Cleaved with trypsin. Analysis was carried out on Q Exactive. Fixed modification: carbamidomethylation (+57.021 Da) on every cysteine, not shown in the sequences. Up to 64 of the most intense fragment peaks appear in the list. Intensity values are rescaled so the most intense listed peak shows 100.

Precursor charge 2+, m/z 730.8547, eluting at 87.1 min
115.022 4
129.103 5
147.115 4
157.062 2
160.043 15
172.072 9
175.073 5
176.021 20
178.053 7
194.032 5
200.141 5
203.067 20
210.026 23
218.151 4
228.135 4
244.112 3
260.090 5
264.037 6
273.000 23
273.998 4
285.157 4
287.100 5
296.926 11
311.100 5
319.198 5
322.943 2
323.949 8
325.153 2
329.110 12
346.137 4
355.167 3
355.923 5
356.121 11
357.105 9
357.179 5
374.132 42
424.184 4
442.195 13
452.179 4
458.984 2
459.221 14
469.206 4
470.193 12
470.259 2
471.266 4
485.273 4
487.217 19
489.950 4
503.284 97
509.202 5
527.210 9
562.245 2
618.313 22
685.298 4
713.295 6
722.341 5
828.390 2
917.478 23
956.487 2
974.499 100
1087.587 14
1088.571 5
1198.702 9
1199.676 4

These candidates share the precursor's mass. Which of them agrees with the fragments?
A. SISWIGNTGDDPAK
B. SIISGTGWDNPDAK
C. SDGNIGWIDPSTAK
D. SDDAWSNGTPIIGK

C fits best. Matching b and y ions: 2 for A, 2 for B, 12 for C and 2 for D.

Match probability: 0.99
Peak labels: y(1)-H2O at 129.103, y(1) at 147.115, internal GN at 172.072, a(2) at 175.073, y(2)-H2O at 200.141, b(2) at 203.067, y(2) at 218.151, internal NI at 228.135, b(3) at 260.090, internal GNI at 285.157, internal DGN at 287.100, y(3) at 319.198, a(4) at 346.137, b(4)-H2O at 356.121, b(4)-NH3 at 357.105, internal PSTA at 357.179, b(4) at 374.132, a(5) at 459.221, b(5)-H2O at 469.206, b(5)-NH3 at 470.193, y(5)-H2O at 485.273, b(5) at 487.217, y(5) at 503.284, b(6)-NH3 at 527.210, y(6) at 618.313, b(7)-NH3 at 713.295, precursor-NH3²⁺ at 722.341, y(8) at 917.478, y(9)-H2O at 956.487, y(9) at 974.499, y(10) at 1087.587